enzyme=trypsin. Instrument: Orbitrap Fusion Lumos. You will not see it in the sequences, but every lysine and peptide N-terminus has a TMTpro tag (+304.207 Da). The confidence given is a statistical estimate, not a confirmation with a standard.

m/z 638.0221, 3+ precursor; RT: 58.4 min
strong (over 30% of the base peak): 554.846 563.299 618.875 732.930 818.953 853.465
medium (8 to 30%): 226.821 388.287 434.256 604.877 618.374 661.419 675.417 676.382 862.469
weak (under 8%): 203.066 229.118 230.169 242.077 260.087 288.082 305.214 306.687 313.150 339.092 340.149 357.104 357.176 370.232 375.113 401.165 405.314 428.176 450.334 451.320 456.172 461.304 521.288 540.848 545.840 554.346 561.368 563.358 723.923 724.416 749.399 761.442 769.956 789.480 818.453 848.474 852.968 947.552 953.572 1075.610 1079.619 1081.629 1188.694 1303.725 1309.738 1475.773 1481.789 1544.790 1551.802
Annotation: 203.066 = int DS | 229.118 = int ID | 242.077 = int GDS-H2O | 260.087 = int GDS | 288.082 = int DGD | 305.214 = whole tag | 357.176 = int QID | 375.113 = int DGDS | 401.165 = int IDGD | 434.256 = b1 | 545.840 = b4-H2O^2+ | 554.846 = b4^2+ | 561.368 = int KQ | 563.299 = b2 | 618.875 = b5^2+ | 675.417 = b6^2+ | 676.382 = b3 | 723.923 = b7-H2O^2+ | 724.416 = b7-NH3^2+ | 732.930 = b7^2+ | 761.442 = b8^2+ | 789.480 = int KQID | 818.953 = b9^2+ | 853.465 = b10-H2O^2+ | 862.469 = b10^2+
Likeliest peptide: EEIKQIDGDSVA
ID confidence: very high
Mods: only the fixed ones | Molecular formula: C70[13C]14H140N16[15N]4O29 | Monoisotopic mass: 1911.0446 Da | Precursor mass error: -0.1 ppm | Explained intensity: 73% | Protein: FecR protein domain-containing protein (Bd2642, Q6MJX4) | Neutral mass: 1911.044 Da | Peptide ends: one end was not made by the enzyme | Residues the ladder does not order: V11-A12